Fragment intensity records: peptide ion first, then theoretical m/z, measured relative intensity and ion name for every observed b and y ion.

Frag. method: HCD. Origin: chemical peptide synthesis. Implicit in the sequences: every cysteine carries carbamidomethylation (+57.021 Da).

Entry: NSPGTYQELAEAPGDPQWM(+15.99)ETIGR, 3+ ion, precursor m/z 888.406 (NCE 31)
[1627.724,3%] (b16)
[1602.722,1%] (y14)
[1473.679,5%] (y13)
[1415.644,1%] (b14)
[1402.642,53%] (y12)
[1305.589,7%] (y11)
[1261.570,20%] (b12)
[1248.568,3%] (y10)
[1190.532,4%] (b11)
[1154.531,2%] (y20(2+))
[1133.541,58%] (y9)
[1061.490,23%] (b10)
[1036.488,13%] (y8)
[990.453,15%] (b9)
[908.429,67%] (y7)
[877.369,19%] (b8)
[737.343,19%] (y13(2+))
[722.350,27%] (y6)
[701.825,100%] (y12(2+))
[653.298,7%] (y11(2+))
[624.788,7%] (y10(2+))
[575.315,35%] (y5)
[567.274,50%] (y9(2+))
[518.748,2%] (y8(2+))
[457.204,6%] (b5)
[446.272,25%] (y4)
[361.679,2%] (y6(2+))
[356.156,5%] (b4)
[345.224,7%] (y3)
[299.135,4%] (b3)
[232.140,62%] (y2)
[202.082,43%] (b2)
[175.119,30%] (y1)

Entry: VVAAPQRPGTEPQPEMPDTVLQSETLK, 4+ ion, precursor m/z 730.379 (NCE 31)
[1688.842,2%] (b16)
[1587.793,2%] (y14)
[1361.698,21%] (y12)
[1360.682,4%] (y25(2+))
[1331.707,13%] (b13)
[1325.163,5%] (y24(2+))
[1289.645,1%] (y23(2+))
[1230.658,97%] (y11)
[1106.595,24%] (b11)
[1099.038,5%] (y20(2+))
[1018.578,20%] (y9)
[1001.489,4%] (b19(2+))
[977.553,6%] (b10)
[971.477,5%] (y17(2+))
[940.480,4%] (y26(3+))
[917.530,19%] (y8)
[876.505,13%] (b9)
[858.430,13%] (y15(2+))
[844.925,10%] (b16(2+))
[818.462,74%] (y7)
[794.400,2%] (y14(2+))
[705.378,47%] (y6)
[681.353,41%] (y12(2+))
[666.357,24%] (b13(2+))
[615.832,32%] (y11(2+))
[577.319,30%] (y5)
[566.330,54%] (b6)
[553.801,10%] (b11(2+))
[509.793,4%] (y9(2+))
[490.287,7%] (y4)
[489.280,1%] (b10(2+))
[409.735,5%] (y7(2+))
[361.245,19%] (y3)
[341.218,61%] (b4)
[270.181,69%] (b3)
[260.197,5%] (y2)
[199.144,100%] (b2)
[147.113,53%] (y1)

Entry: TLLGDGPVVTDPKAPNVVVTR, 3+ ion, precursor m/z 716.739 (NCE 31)
[1395.795,4%] (y13)
[1296.727,22%] (y12)
[1195.679,10%] (y11)
[1080.652,69%] (y10)
[1068.557,1%] (b11)
[1024.081,2%] (y20(2+))
[983.600,1%] (y9)
[967.539,54%] (y19(2+))
[910.997,58%] (y18(2+))
[882.486,16%] (y17(2+))
[855.505,10%] (y8)
[824.973,50%] (y16(2+))
[796.462,7%] (y15(2+))
[784.468,19%] (y7)
[753.414,1%] (b8)
[747.936,1%] (y14(2+))
[698.401,10%] (y13(2+))
[687.415,2%] (y6)
[648.867,3%] (y12(2+))
[573.372,1%] (y5)
[557.293,1%] (b6)
[540.830,26%] (y10(2+))
[500.271,1%] (b5)
[492.303,2%] (y9(2+))
[474.303,4%] (y4)
[428.256,2%] (y8(2+))
[392.737,5%] (y7(2+))
[385.245,1%] (b4)
[375.235,3%] (y3)
[328.223,7%] (b3)
[287.190,1%] (y5(2+))
[276.167,1%] (y2)
[215.139,100%] (b2)
[175.119,12%] (y1)

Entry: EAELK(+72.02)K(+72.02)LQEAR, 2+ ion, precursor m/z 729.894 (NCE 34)
[1284.668,10%] (b10)
[1258.700,9%] (y9)
[1129.658,12%] (y8)
[1016.573,36%] (y7)
[816.457,50%] (y6)
[616.341,36%] (y5)
[503.257,17%] (y4)
[375.199,18%] (y3)
[330.130,8%] (b3)
[246.156,43%] (y2)
[201.087,14%] (b2)
[175.119,100%] (y1)

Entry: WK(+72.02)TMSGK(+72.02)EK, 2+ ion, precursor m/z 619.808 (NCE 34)
[1052.529,28%] (y8)
[852.413,100%] (y7)
[751.365,25%] (y6)
[706.323,3%] (b5)
[620.325,37%] (y5)
[533.293,14%] (y4)
[526.768,4%] (y8(2+))
[488.250,6%] (b3)
[476.271,6%] (y3)
[387.203,15%] (b2)
[276.155,11%] (y2)
[147.113,17%] (y1)

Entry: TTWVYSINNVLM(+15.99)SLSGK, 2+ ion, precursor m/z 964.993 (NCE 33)
[1540.804,14%] (y14)
[1441.736,76%] (y13)
[1278.672,83%] (y12)
[1191.640,29%] (y11)
[1078.556,84%] (y10)
[965.473,44%] (b8)
[850.470,22%] (y8)
[751.402,63%] (y7)
[638.318,55%] (y6)
[491.282,50%] (y5)
[488.250,38%] (b4)
[404.250,11%] (y4)
[389.182,100%] (b3)
[291.166,56%] (y3)
[204.134,20%] (y2)
[203.103,21%] (b2)
[147.113,74%] (y1)

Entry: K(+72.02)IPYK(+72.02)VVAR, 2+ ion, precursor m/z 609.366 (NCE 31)
[1017.609,1%] (y8)
[904.525,100%] (y7)
[807.472,5%] (y6)
[644.409,8%] (y5)
[574.324,1%] (b4)
[522.310,1%] (b8(2+))
[509.308,1%] (y8(2+))
[452.766,44%] (y7(2+))
[444.293,3%] (y4)
[404.240,4%] (y6(2+))
[345.224,5%] (y3)
[322.708,1%] (y5(2+))
[314.207,12%] (b2)
[246.156,3%] (y2)
[175.119,13%] (y1)

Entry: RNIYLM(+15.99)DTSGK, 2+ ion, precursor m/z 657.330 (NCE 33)
[922.445,41%] (b7)
[807.418,30%] (b6)
[660.383,45%] (b5)
[547.299,39%] (b4)
[392.214,64%] (y4)
[291.166,66%] (y3)
[204.134,82%] (y2)
[147.113,100%] (y1)

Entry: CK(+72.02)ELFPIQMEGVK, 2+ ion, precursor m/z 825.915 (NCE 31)
[1348.628,2%] (b10)
[1290.676,31%] (y11)
[1161.634,20%] (y10)
[1048.550,44%] (y9)
[901.481,100%] (y8)
[847.402,4%] (b6)
[804.428,2%] (y7)
[752.862,2%] (b12(2+))
[691.344,20%] (y6)
[645.842,6%] (y11(2+))
[563.286,29%] (y5)
[451.244,6%] (y8(2+))
[432.245,15%] (y4)
[361.154,2%] (b2)
[303.203,7%] (y3)
[246.181,6%] (y2)
[147.113,38%] (y1)

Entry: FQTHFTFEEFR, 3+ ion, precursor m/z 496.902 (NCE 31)
[1112.516,4%] (y8)
[975.457,68%] (y7)
[909.425,5%] (b7)
[828.389,79%] (y6)
[762.357,14%] (b6)
[727.341,53%] (y5)
[671.315,7%] (y10(2+))
[661.309,5%] (b5)
[607.285,23%] (y9(2+))
[580.273,76%] (y4)
[556.762,41%] (y8(2+))
[514.241,22%] (b4)
[488.232,100%] (y7(2+))
[451.230,66%] (y3)
[381.682,5%] (b6(2+))
[364.174,25%] (y5(2+))
[331.158,13%] (b5(2+))
[322.187,90%] (y2)
[276.134,14%] (b2)
[226.119,1%] (y3(2+))
[175.119,82%] (y1)

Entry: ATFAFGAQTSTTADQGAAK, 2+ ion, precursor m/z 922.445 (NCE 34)
[1524.729,7%] (y16)
[1453.692,37%] (y15)
[1306.623,89%] (y14)
[1255.595,6%] (b13)
[1249.602,31%] (y13)
[1178.565,40%] (y12)
[1050.506,100%] (y11)
[949.458,65%] (y10)
[862.427,39%] (y9)
[761.379,38%] (y8)
[660.331,40%] (y7)
[595.287,9%] (b6)
[589.294,38%] (y6)
[538.266,7%] (b5)
[475.233,9%] (y10(2+))
[474.267,62%] (y5)
[391.198,57%] (b4)
[346.208,40%] (y4)
[320.160,79%] (b3)
[289.187,11%] (y3)
[218.150,28%] (y2)
[173.092,10%] (b2)
[147.113,15%] (y1)

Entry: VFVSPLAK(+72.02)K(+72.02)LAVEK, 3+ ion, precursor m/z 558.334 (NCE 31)
[1327.783,1%] (y11)
[1240.751,1%] (y10)
[1143.698,1%] (y9)
[1114.651,1%] (b9)
[1030.614,4%] (y8)
[959.577,4%] (y7)
[914.535,1%] (b8)
[787.464,1%] (y13(2+))
[759.461,6%] (y6)
[714.419,2%] (b7)
[699.424,1%] (b12(2+))
[664.395,1%] (y11(2+))
[643.381,1%] (b6)
[620.879,8%] (y10(2+))
[572.353,1%] (y9(2+))
[559.345,100%] (y5)
[530.297,2%] (b5)
[515.811,2%] (y8(2+))
[480.292,3%] (y7(2+))
[446.261,5%] (y4)
[433.245,2%] (b4)
[380.234,1%] (y6(2+))
[375.224,4%] (y3)
[346.213,1%] (b3)
[276.155,5%] (y2)
[247.144,9%] (b2)
[147.113,5%] (y1)

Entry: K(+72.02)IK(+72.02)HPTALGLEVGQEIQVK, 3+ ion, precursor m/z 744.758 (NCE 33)
[1332.752,30%] (b11)
[1203.710,20%] (b10)
[1199.663,14%] (y11)
[1090.625,58%] (b9)
[1033.604,20%] (b8)
[1029.557,31%] (y9)
[920.520,22%] (b7)
[900.515,50%] (y8)
[849.483,6%] (b6)
[801.446,100%] (y7)
[666.880,12%] (b11(2+))
[651.382,18%] (b4)
[616.366,16%] (y5)
[602.358,16%] (b10(2+))
[545.816,48%] (b9(2+))
[517.306,13%] (b8(2+))
[514.324,12%] (b3)
[487.324,22%] (y4)
[460.764,23%] (b7(2+))
[425.245,13%] (b6(2+))
[374.240,19%] (y3)
[314.207,24%] (b2)
[246.181,13%] (y2)
[244.166,8%] (y4(2+))
[147.113,21%] (y1)

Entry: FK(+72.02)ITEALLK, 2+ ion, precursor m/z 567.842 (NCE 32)
[987.608,15%] (y8)
[875.487,2%] (b7)
[787.492,100%] (y7)
[762.403,17%] (b6)
[674.408,55%] (y6)
[573.361,11%] (y5)
[494.308,15%] (y8(2+))
[461.276,8%] (b3)
[444.318,6%] (y4)
[394.250,3%] (y7(2+))
[373.281,17%] (y3)
[348.192,77%] (b2)
[346.187,1%] (b5(2+))
[260.197,21%] (y2)
[147.113,60%] (y1)